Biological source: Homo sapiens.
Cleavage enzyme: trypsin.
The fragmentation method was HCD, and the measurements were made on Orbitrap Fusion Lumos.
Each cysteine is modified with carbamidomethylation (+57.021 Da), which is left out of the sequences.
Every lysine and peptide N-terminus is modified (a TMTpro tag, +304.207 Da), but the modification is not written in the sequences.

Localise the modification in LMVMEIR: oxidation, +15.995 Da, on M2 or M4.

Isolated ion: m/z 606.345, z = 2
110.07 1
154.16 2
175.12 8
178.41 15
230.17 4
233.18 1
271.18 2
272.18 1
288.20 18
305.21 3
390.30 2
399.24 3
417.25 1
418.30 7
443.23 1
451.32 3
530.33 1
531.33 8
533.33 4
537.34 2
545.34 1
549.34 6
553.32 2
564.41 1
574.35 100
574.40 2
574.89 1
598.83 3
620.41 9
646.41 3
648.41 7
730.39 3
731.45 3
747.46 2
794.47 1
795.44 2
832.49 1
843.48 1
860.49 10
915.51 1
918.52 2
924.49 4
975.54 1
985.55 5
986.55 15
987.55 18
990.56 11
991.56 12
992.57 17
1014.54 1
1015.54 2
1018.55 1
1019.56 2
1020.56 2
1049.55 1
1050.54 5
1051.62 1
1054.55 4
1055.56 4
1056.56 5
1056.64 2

It is M4, and not M2, that fits b2+ at 549.34 and b3+ at 648.41. The modified site is M4, giving LMVM(+15.99)EIR.

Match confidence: 99%
Ion assignments: y1+ 175.12; y2+ 288.20; y3+ 417.25; b1+ 418.30; b2+ 549.34; b3+ 648.41; b4+ 795.44; b5+ 924.49; y2-NH3+ 271.18; y3-H2O+ 399.24; y6-CH4SO+ 730.39; b2-H2O+ 531.33; b4-CH4SO+ 731.45; b5-CH4SO+ 860.49; b6-H2O+ 1019.56; a1+ 390.30; a3+ 620.41; precursor-CH4SO++ 574.35; whole tag 305.21; b6-H2O+ isotope 1020.56